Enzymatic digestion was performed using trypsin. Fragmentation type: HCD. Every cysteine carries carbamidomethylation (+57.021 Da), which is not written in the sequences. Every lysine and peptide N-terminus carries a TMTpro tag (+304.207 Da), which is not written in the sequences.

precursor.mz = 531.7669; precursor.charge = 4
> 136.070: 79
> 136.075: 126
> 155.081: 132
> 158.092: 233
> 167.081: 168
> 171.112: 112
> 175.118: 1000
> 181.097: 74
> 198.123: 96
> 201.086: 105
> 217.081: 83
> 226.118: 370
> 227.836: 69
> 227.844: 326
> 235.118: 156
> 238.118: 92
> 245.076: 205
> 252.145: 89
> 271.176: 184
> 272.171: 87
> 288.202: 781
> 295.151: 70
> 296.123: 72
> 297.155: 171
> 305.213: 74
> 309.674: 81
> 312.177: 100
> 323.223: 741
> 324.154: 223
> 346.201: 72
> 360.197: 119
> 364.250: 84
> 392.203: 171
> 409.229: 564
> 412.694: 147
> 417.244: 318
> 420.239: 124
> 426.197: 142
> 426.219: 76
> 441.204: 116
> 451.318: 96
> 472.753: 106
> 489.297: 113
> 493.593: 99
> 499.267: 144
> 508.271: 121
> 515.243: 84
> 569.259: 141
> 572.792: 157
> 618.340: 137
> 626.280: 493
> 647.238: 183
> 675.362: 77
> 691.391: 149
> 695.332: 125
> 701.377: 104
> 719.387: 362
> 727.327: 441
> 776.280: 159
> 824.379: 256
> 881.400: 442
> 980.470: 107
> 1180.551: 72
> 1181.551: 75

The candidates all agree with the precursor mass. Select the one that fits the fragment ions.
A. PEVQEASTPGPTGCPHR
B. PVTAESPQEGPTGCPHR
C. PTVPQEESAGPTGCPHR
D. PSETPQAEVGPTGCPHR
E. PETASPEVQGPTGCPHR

Candidate D. Matching b and y ions: 10 for A, 10 for B, 10 for C, 15 for D and 10 for E.

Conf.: 99%
Peaks accounted for: {"internal GP": 155.081, "y1-NH3": 158.092, "y1": 175.118, "internal PQ-CO": 198.123, "internal AE": 201.086, "internal SE": 217.081, "internal PQ": 226.118, "internal PH": 235.118, "y2-NH3": 295.151, "internal PQA": 297.155, "tag ion": 305.213, "y2": 312.177, "y3-NH3": 392.203, "y3": 409.229, "y7++": 412.694, "internal PQAE": 426.197, "y8++": 441.204, "b2": 489.297, "y4": 569.259, "b3": 618.340, "y5": 626.280, "a4": 691.391, "b4-H2O": 701.377, "b4": 719.387, "y6": 727.327, "y7": 824.379, "y8": 881.400, "y9": 980.470, "y11": 1180.551, "y11 isotope": 1181.551}